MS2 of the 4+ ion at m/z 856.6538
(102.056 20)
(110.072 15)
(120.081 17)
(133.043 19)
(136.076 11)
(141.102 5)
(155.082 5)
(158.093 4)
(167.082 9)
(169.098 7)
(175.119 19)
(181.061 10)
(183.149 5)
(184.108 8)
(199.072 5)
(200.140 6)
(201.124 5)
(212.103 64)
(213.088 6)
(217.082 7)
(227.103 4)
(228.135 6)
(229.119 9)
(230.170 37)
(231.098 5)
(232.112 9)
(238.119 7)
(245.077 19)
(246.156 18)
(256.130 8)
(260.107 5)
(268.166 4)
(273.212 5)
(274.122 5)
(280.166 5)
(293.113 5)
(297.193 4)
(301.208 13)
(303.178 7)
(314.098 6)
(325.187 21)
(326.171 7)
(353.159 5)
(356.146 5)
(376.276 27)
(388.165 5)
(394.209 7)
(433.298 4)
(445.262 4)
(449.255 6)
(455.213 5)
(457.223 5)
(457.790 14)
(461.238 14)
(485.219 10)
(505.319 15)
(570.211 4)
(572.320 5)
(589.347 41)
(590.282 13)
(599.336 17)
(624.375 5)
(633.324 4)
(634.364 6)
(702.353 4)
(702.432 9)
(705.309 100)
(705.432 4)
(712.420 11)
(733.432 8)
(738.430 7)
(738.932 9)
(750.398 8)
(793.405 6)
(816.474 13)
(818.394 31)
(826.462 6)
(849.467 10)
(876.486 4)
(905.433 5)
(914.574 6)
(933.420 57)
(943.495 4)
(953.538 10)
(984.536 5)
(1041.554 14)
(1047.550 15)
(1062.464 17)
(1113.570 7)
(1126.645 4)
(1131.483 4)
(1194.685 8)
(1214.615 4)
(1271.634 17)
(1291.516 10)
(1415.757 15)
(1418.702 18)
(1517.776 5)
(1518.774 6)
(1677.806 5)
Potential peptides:
1. [TMT6plex]-AC[Carbamidomethyl]EDIDEC[Carbamidomethyl]SLPNIC[Carbamidomethyl]VFGTC[Carbamidomethyl]HNLPGLFR - confident
Elemental formula: C143[13C]4H228N39[15N]O46S4 | Monoisotopic mass: 3422.5719 Da | Error: +4.1 ppm | Protein: Fibrillin-1 (Fbn1, Q61554)
Peak identities:
175.119  y1
589.347  y5
702.432  y6
816.474  y7
953.538  y8
1113.570  y9
1214.615  y10
1271.634  y11
1418.702  y12
1517.776  y13
1677.806  y14
301.208  b1
461.238  b2
590.282  b3
705.309  b4
818.394  b5
933.420  b6
1062.464  b7
158.093  y1-NH3
572.320  y5-NH3
1291.516  b9-H2O
273.212  a1
268.166  internal-LPG
325.187  internal-LPN
388.165  internal-NIC[Carbamidomethyl]
485.219  internal-PNIC[Carbamidomethyl]
102.056  imm. E
110.072  imm. H
120.081  imm. F
133.043  imm. C(cam)
230.170  whole tag
1518.774  y13 isotope
Looks chimeric with: [TMT6plex]-ASGPGLNASGIPASLPVEFTIDAR, charge 3, m/z 857.14; its peaks: y2 246.156, b3 445.262, b5 599.336, b6 712.420, b7 826.462, b9 984.536, b10 1041.554, y9 1047.550, y13 1415.757

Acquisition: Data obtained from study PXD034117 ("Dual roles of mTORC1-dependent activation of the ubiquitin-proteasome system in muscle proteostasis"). Material from Mus musculus was analysed. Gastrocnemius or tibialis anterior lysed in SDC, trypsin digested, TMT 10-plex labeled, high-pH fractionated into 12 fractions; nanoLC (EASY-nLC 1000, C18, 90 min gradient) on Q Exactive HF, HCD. The sample: material: skeletal muscle. enzyme=trypsin. Note that the instrument was Q Exactive HF.